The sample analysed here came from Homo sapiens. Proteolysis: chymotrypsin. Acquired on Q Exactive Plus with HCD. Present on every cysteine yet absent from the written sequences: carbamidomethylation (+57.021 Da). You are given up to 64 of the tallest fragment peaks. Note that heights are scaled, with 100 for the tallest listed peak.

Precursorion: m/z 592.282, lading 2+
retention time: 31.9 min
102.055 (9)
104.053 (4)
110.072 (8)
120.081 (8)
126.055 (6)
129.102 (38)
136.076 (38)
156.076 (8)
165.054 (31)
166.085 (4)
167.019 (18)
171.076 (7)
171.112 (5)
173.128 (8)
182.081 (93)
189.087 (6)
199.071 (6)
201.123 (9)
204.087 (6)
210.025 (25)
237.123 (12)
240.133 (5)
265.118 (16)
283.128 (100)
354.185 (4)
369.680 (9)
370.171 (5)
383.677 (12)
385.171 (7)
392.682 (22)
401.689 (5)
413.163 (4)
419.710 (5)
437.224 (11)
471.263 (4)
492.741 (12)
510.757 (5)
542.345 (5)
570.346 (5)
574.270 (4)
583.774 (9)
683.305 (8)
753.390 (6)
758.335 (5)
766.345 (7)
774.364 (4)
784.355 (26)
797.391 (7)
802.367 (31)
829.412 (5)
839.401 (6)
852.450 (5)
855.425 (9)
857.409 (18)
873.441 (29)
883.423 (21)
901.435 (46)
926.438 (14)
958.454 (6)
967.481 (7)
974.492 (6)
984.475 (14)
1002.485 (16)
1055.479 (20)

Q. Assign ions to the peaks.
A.
182.081: y1 +Y
283.128: y2 +T
753.390: y6
852.450: y7 +V
967.481: y8 +D
802.367: b7
401.689: b7 2+
901.435: b8 +V
1002.485: b9 +T
265.118: y2-H2O
199.071: b2-H2O
413.163: b4-H2O
683.305: b6-H2O
784.355: b7-H2O
392.682: b7-H2O 2+
883.423: b8-H2O
984.475: b9-H2O
492.741: b9-H2O 2+
102.055: a1
189.087: a2
873.441: a8
974.492: a9
583.774: parent-NH3 2+
173.128: TV-CO internal
201.123: TV internal
471.263: VRNT internal
136.076: imm Y

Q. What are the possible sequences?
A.
1. ESDVRNTVTY (0.99)

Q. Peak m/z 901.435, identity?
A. For m/z 901.435, the assignment is b8: the first 8 residues (ESDVRNTV), charge 1+.

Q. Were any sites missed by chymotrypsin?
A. There are none.

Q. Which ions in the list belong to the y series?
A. y1, y2, y6, y7 and y8.